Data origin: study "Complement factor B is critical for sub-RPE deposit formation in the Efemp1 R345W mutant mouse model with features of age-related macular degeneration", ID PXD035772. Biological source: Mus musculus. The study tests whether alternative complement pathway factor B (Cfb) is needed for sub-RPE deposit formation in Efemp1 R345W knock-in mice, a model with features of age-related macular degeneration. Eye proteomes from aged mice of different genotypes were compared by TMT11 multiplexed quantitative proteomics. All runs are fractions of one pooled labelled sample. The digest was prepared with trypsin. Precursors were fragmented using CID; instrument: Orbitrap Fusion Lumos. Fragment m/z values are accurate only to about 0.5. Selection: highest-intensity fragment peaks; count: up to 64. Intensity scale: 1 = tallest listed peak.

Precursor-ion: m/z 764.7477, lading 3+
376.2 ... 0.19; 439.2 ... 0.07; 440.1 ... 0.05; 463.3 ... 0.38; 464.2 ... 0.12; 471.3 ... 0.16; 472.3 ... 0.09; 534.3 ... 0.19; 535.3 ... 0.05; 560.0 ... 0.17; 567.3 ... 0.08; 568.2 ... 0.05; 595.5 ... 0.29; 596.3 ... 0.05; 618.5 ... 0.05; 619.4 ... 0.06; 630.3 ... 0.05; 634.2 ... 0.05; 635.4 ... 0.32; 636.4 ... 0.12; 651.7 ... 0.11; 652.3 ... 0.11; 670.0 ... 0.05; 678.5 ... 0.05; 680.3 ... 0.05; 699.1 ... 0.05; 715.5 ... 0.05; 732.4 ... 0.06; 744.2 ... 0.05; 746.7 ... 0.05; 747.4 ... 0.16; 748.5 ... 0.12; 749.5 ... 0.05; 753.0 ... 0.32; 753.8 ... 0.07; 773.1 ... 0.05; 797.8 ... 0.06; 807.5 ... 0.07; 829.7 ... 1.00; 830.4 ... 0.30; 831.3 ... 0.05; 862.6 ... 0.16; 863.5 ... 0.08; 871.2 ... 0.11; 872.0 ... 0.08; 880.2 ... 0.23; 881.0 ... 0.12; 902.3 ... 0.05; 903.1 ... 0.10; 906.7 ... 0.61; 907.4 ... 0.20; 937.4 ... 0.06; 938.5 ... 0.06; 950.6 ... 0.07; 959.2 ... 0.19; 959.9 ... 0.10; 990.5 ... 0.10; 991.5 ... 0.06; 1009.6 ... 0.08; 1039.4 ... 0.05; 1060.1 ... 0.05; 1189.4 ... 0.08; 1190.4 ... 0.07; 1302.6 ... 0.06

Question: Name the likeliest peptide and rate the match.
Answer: [+229.1629]-DATLEAC[+57.0215]AGALQNLTASK[+229.1629] - secure, 99%

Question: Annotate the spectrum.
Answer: 376.2: y1+ +K[+229.1629], 463.3: y2+ +S, 534.3: y3+ +A, 635.4: y4+ +T, 748.5: y5+ +L, 862.6: y6+ +N, 630.3: b4+, 830.4: b6+ +EA, 560.0: b9++ +C[+57.0215]AG, 1189.4: b10+ +A, 595.5: b10++, 1302.6: b11+ +L, 773.1: b13++ +QN, 829.7: b14++ +L, 880.2: b15++ +T, 959.2: b17++ +AS, 906.7: b16-H2O++, 651.7: b11++ or y11++, 990.5: b7+ or y7+, 464.2: y2+ M+1, 535.3: y3+ M+1, 636.4: y4+ M+1, 749.5: y5+ M+1, 831.3: b6+ M+1, 863.5: y6+ M+1, 1190.4: b10+ M+1